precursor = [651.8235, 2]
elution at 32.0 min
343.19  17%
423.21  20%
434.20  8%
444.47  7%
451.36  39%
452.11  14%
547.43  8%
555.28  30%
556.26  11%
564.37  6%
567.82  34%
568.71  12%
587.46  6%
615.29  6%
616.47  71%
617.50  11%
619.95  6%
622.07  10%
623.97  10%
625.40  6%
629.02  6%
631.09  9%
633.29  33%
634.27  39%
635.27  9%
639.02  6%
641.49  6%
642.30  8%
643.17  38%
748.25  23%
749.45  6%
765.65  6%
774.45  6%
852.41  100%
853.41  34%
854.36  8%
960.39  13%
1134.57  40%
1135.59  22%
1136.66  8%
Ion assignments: 343.19 y3, 555.28 y5, 852.41 y8, 1134.57 y11, 567.82 y11++, 616.47 y12++, 451.36 b5, 748.25 b8, 960.39 b10, 434.20 b5-NH3, 423.21 a5, 643.17 precursor-H2O++, 556.26 y5 13C, 749.45 b8 13C, 853.41 y8 13C, 1135.59 y11 13C
Peptide: APPGQPAEPDAPR, 90%
Modified residues: none; Theoretical neutral mass: 1301.6364 Da; Intensity explained: 68%; Protein match: Zinc finger protein ZFPM1 (ZFPM1, Q8IX07); Order not fixed by the main ion series: P3-Q5, P6-E8, P9-D10, A11-R13

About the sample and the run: Species sampled: Homo sapiens. The peptides result from digestion with trypsin. Instrument = LTQ Orbitrap Velos; fragmentation = CID. Low-resolution MS/MS; allow 0.5 m/z on fragment masses.